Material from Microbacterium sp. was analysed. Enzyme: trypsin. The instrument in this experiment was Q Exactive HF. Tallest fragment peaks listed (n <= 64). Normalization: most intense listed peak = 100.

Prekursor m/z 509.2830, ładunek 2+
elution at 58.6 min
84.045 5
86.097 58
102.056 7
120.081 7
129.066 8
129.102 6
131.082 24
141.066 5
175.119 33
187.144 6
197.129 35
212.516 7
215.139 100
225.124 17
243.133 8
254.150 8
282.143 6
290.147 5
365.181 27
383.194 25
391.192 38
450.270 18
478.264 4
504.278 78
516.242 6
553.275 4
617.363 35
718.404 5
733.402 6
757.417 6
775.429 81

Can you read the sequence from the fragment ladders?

The neutral mass of the precursor (m/z 509.2830, 2+) is 1016.551 Da.

y series, C-terminal end first, starting from the mass of water plus a proton (19.018):
y1 175.119: +156.101 = R
y2 290.147: +115.028 = D
y3 391.192: +101.045 = T
y4 504.278: +113.086 = L/I
y5 617.363: +113.085 = L/I
y6 718.404: +101.041 = T
y7 775.429: +57.025 = G
Remainder from the last y ion to MH+: 242.13 = perhaps E + L/I, or K + N (order unknown)

What the steps support is <gap 242.13>GTLLTDR; they leave the rest open. Any L could be I.

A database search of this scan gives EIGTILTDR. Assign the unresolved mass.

- EI: calculated 242.127, observed 242.13
Whole peptide: calculated 1016.550 Da, measured 1016.551.

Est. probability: 99%
Fragment annotation: 84.045 imm(E-H2O); 86.097 imm(L/I); 102.056 a1; 175.119 y1; 215.139 a2; 225.124 b2-H2O; 243.133 b2; 282.143 b3-H2O; 290.147 y2; 383.194 b4-H2O; 391.192 y3; 504.278 y4; 617.363 y5; 718.404 y6; 757.417 y7-H2O; 775.429 y7